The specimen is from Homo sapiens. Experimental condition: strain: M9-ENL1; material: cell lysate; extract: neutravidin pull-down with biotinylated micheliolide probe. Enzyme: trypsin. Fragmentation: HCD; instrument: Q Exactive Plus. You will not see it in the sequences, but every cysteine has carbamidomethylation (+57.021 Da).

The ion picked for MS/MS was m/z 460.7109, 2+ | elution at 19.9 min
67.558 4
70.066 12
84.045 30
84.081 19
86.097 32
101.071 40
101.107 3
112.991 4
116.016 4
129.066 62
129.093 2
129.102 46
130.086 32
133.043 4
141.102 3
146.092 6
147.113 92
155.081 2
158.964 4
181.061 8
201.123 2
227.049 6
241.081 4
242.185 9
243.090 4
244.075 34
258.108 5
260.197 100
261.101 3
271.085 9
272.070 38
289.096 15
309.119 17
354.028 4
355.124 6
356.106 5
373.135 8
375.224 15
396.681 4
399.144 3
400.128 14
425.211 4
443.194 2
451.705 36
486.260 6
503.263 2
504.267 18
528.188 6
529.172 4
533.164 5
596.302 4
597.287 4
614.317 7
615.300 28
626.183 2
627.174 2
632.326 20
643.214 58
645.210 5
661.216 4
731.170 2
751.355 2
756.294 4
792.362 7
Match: QECQDLK
Posterior probability: 99%
Mods: only the fixed ones
Elemental formula: C36H61N11O15S
Calculated mass: 919.4069 Da
Mass error: +0.3 ppm
Bonds covered: 5 of 6
Precursor neutral mass: 919.407 Da
Order not fixed by the main ion series: C3-Q4
Fragment assignments:
imm E-H2O: 84.05
imm K-NH3: 84.08
imm L/I: 86.10
a(1): 101.07
imm K: 101.11
y(1)-H2O: 129.10
y(1)-NH3: 130.09
imm C(cam): 133.04
y(1): 147.11
b(2)-NH3: 241.08
y(2)-H2O: 242.19
b(2): 258.11
y(2): 260.20
int(CQ-CO): 261.10
int(CQ): 289.10
y(3): 375.22
y(6) 2+: 396.68
b(3)-H2O: 400.13
precursor-H2O 2+: 451.71
y(4)-NH3: 486.26
b(4)-H2O: 528.19
b(4)-NH3: 529.17
int(ECQD): 533.16
b(5)-H2O: 643.21
b(6)-H2O: 756.29
y(6): 792.36